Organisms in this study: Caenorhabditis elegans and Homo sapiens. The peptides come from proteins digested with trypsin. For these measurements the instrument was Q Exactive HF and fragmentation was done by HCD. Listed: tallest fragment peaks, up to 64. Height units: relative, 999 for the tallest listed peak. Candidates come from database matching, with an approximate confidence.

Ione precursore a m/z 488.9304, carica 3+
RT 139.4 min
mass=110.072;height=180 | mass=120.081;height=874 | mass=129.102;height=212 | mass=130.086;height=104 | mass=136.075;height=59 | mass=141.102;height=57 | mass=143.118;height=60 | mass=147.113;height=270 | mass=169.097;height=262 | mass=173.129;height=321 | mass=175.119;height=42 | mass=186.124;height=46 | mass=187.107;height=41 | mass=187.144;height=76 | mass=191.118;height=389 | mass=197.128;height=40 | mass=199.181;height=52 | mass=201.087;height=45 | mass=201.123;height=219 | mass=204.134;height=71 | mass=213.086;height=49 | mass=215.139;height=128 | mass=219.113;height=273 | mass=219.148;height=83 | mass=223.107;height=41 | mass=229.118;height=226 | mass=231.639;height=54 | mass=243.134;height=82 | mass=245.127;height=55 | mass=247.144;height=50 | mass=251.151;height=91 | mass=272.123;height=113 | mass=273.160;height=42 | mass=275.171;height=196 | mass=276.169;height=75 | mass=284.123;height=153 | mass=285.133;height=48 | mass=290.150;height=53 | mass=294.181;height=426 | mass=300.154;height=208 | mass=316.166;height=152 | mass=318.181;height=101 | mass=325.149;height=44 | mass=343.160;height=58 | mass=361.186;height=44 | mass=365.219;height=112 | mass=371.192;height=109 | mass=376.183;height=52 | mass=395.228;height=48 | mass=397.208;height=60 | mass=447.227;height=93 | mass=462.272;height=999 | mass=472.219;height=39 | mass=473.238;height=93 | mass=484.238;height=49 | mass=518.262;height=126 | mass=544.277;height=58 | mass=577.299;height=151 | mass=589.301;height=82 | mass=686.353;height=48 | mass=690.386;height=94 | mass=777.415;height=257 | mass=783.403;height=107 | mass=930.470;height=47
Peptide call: AFVEAAVSLDPAFK
Chance of being right: 0.99
Mods: none
Calculated monoisotopic mass: 1463.7660 Da
Mass error: +2.3 ppm
Bond coverage: 12 of 13
From protein: Asparagine synthetase [glutamine-hydrolyzing] (asns-2, Q21463)
Observed mass: 1463.769 Da
Stretches of unproven order: A1-F2
Peak identities:
| m/z | ion |
|---|---|
| 462.272 | y4 |
| 120.081 | imm(F) |
| 294.181 | y2 |
| 191.118 | a2 |
| 173.129 | int(SL-CO) |
| 219.113 | b2 |
| 147.113 | y1 |
| 169.097 | int(PA) |
| 777.415 | y7 |
| 229.118 | int(VE) |
| 201.123 | int(SL) |
| 129.102 | y1-H2O |
| 300.154 | int(VEA) |
| 284.123 | int(DPA) |
| 316.166 | int(PAF) |
| 577.299 | y5 |
| 518.262 | b5 |
| 272.123 | int(EAA) |
| 365.219 | y3 |
| 371.192 | int(VEAA) |
| 130.086 | y1-NH3 |
| 318.181 | b3 |
| 690.386 | y6 |
| 447.227 | b4 |
| 219.148 | int(FV-CO) |
| 589.301 | b6 |
| 276.169 | y2-H2O |
| 397.208 | int(LDPA) |
| 141.102 | int(PA-CO) |
| 231.639 | y4^2+ |
| 247.144 | int(FV) |
| 213.086 | int(DP) |
| 201.087 | int(EA) |
| 187.107 | int(VS) |